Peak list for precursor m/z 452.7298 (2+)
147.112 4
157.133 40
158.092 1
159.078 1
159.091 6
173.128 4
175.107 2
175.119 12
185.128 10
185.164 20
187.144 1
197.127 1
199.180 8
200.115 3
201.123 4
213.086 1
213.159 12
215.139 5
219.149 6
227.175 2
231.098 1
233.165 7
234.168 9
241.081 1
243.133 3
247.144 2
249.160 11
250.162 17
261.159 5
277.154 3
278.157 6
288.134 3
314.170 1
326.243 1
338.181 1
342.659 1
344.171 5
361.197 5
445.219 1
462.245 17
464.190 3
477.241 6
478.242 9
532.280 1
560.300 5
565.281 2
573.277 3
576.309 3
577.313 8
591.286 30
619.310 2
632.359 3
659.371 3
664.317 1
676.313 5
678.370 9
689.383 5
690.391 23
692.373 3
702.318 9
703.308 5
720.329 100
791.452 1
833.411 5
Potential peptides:
#1 ALEETWR (prob. 0.99)
Monoisotopic mass: 903.4450 Da | Precursor mass error: +0.0 ppm | Share of listed intensity explained: 54% | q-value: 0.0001 | Protein: Spectrin alpha chain, non-erythrocytic 1 (SPTAN1, Q13813) | Organism: Homo sapiens | Neutral mass: 903.445 Da | Cleavage: one end was not made by the enzyme
Annotated peaks: y1 (175.119), y2 (361.197), y3 (462.245), y4 (591.286), y5 (720.329), y6 (833.411), b2 (185.128), b3 (314.170), y1-NH3 (158.092), y2-NH3 (344.171), y3-NH3 (445.219), y4-H2O (573.277), y5-H2O (702.318), y5-NH3 (703.308), a2 (157.133), ET-H2O internal (213.086), LE-CO internal (215.139), ET internal (231.098), LE internal (243.133), TW internal (288.134), W immonium (159.091)

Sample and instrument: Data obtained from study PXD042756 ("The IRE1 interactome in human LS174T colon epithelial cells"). Origin (species): Homo sapiens. Proteins were proteolysed with trypsin. The instrument was Q Exactive. The software merged each recognised isotope cluster into one peak at charge 1.